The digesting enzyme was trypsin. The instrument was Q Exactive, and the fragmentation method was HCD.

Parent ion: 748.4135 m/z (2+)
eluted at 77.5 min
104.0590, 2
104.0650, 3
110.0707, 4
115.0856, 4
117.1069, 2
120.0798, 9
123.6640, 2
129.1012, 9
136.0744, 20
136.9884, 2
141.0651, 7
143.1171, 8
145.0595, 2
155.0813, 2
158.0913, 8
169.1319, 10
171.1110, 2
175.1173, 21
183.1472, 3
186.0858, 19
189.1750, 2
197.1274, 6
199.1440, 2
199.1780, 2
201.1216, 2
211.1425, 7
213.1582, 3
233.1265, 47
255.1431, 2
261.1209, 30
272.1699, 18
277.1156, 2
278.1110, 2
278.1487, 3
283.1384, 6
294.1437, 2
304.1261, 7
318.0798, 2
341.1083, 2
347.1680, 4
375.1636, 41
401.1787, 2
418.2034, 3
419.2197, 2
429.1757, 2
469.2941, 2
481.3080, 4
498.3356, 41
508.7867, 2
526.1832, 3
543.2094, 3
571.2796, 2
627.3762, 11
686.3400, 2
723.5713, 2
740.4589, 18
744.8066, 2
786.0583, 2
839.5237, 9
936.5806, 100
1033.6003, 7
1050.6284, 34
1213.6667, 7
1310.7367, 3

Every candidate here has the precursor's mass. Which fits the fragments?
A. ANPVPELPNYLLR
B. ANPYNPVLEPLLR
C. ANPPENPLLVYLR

(B)

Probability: 99%
Peak identities: 136.0744 = imm(Y); 158.0913 = a2; 169.1319 = internal PV-CO; 175.1173 = y1; 183.1472 = internal PL-CO; 186.0858 = b2; 197.1274 = internal PV; 211.1425 = internal PL; 213.1582 = internal VL; 233.1265 = internal PY-CO; 255.1431 = a3; 261.1209 = internal PY; 278.1110 = internal YN; 283.1384 = b3; 375.1636 = internal NPY; 429.1757 = b4-NH3; 481.3080 = y4-NH3; 498.3356 = y4; 543.2094 = b5-NH3; 571.2796 = internal PYNPV; 627.3762 = y5; 740.4589 = y6; 839.5237 = y7; 936.5806 = y8; 1033.6003 = y9-NH3; 1050.6284 = y9; 1310.7367 = y11